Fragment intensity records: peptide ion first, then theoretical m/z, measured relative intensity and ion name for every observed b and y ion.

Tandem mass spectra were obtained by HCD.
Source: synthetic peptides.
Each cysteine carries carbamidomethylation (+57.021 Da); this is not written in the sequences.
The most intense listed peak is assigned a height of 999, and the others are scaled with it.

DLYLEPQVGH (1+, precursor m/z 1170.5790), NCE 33
156.077	160	y1
213.098	210	y2
229.118	100	b2
312.167	340	y3
392.182	370	b3
440.225	60	y4
505.266	110	b4
537.278	999	y5
634.308	80	b5
666.321	50	y6
779.405	30	y7
859.420	10	b7
942.468	20	y8
958.488	20	b8

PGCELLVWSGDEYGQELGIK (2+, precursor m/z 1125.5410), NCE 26
147.113	60	y1
260.197	20	y2
315.112	120	b3
317.218	160	y3
430.302	100	y4
444.155	270	b4
557.239	380	b5
559.345	60	y5
670.323	729	b6
744.425	140	y7
769.391	999	b7
907.488	90	y8
955.471	390	b8
1036.531	110	y9
1042.503	150	b9
1099.524	20	b10
1151.558	80	y10
1208.579	360	y11
1214.551	70	b11
1295.611	559	y12
1343.594	20	b12
1481.691	719	y13
1580.759	240	y14
1693.843	60	y15

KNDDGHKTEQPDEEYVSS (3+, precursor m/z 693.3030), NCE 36
106.050	280	y1
193.082	999	y2
243.145	40	b2
292.150	30	y3
334.143	10	b6 2+
358.172	70	b3
398.191	20	b7 2+
473.199	120	b4
513.236	20	b9 2+
530.221	20	b5
577.265	120	b10 2+
625.792	20	b11 2+
667.279	130	b6
683.305	150	b12 2+
706.315	10	y12 2+
747.826	170	b13 2+
795.374	70	b7
803.355	130	y14 2+
812.348	629	b14 2+
893.879	320	b15 2+
925.379	10	y8
943.414	80	b16 2+
1025.465	40	b9
1153.523	80	b10